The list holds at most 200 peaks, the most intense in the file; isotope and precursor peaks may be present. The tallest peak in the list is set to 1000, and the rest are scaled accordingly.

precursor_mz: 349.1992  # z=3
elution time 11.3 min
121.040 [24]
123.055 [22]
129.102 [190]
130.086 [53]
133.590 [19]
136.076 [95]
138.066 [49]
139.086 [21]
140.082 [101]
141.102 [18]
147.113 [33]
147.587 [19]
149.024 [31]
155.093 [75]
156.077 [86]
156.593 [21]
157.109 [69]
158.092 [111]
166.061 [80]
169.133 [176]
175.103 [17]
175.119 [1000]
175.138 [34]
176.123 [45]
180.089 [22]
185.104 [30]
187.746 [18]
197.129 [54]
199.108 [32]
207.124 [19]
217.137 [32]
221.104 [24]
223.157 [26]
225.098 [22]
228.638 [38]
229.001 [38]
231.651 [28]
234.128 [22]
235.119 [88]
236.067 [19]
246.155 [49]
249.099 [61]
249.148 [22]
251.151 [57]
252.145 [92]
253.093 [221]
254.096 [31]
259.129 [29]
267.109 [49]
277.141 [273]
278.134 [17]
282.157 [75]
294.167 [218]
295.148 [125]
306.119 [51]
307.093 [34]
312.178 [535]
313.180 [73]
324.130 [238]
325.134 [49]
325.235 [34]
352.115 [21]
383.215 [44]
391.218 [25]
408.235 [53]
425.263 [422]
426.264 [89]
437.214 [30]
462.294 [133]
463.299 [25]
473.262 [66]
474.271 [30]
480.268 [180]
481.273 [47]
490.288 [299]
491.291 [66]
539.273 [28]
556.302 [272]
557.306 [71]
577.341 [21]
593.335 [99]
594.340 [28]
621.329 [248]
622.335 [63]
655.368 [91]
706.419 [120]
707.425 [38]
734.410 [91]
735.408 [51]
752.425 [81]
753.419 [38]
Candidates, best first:
* HRPVMIHR (99%)
Formula: C45H76N18O9S; Calculated mass: 1044.5763 Da; Precursor error: -0.5 ppm; Explained intensity: 65%; Bonds covered: 6 of 7; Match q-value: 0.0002; Neutral mass: 1044.576 Da
Marked peaks: 175.119 y1, 312.178 y2, 156.593 y2²⁺, 425.263 y3, 556.302 y4, 655.368 y5, 752.425 y6, 294.167 b2, 147.587 b2²⁺, 391.218 b3, 490.288 b4, 621.329 b5, 734.410 b6, 157.109 y1-H2O, 158.092 y1-NH3, 295.148 y2-NH3, 408.235 y3-NH3, 539.273 y4-NH3, 277.141 b2-NH3, 473.262 b4-NH3, 462.294 a4, 593.335 a5, 706.419 a6, 169.133 int(PV-CO), 197.129 int(PV), 223.157 int(IH-CO), 251.151 int(IH), 176.123 y1 iso1, 313.180 y2 iso1, 426.264 y3 iso1, 463.299 a4 iso1, 491.291 b4 iso1, 557.306 y4 iso1, 594.340 a5 iso1, 622.335 b5 iso1, 707.425 a6 iso1, 735.408 b6 iso1

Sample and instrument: The peptides come from proteins digested with trypsin. The instrument in this experiment was Q Exactive HF; ions were fragmented by HCD.